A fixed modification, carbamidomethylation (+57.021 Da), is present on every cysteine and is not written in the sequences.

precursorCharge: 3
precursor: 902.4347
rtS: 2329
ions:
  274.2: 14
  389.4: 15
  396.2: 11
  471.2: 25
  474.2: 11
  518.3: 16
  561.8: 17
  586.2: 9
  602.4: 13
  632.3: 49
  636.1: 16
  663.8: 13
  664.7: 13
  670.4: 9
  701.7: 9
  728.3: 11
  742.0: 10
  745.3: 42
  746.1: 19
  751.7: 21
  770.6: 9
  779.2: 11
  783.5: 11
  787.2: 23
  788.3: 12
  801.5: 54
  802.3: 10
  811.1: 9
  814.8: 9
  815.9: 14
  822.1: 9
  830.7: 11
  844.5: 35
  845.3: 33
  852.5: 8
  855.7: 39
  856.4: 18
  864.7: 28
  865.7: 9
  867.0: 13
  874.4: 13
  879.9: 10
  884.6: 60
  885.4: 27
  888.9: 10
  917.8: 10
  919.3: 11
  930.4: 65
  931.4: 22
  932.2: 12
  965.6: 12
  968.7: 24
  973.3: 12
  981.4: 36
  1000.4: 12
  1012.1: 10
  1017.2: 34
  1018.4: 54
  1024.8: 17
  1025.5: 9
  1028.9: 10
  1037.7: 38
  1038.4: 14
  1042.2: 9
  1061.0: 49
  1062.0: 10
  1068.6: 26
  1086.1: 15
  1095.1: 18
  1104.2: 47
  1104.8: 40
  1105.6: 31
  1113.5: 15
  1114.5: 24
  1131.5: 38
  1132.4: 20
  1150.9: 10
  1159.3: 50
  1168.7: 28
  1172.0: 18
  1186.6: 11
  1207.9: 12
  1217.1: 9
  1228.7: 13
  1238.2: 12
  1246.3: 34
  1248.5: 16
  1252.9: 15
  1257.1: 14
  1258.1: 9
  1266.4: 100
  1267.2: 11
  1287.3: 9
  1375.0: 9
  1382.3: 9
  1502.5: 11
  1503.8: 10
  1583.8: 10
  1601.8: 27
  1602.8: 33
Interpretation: TIEEIADM[Oxidation]VLDQQVSSGQLNEDVR
Estimated probability: 99%
PTMs: oxidation on M8
Calculated mass: 2704.2862 Da
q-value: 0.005
Taxon: Mus musculus
Residues whose order the peaks leave open: T1-I2, E3-I5, D7-M8, D11-Q13, G17-Q18
Peak assignments:
274.2 → y2
518.3 → y4
586.2 → b5
602.4 → y11++
632.3 → y5
728.3 → y6-NH3
745.3 → y6
751.7 → b13++
801.5 → b14++
844.5 → y15++
856.4 → y7-NH3
919.3 → b8
930.4 → y8
931.4 → y8 iso1
981.4 → b18++
1000.4 → b9-H2O or y9-NH3
1017.2 → y9
1018.4 → b9
1024.8 → y18++
1037.7 → b19++
1113.5 → b10-H2O
1131.5 → b10
1132.4 → b10 iso1
1159.3 → b21++
1246.3 → y22++
1266.4 → b23++
1502.5 → b13
1601.8 → b14
1602.8 → b14 iso1

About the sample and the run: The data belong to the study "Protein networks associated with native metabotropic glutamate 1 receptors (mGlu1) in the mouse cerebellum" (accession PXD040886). The sample is from Mus musculus. The protease here was trypsin. The instrument in this experiment was LTQ Orbitrap; ions were fragmented by CID. Fragment tolerance: 0.5 m/z.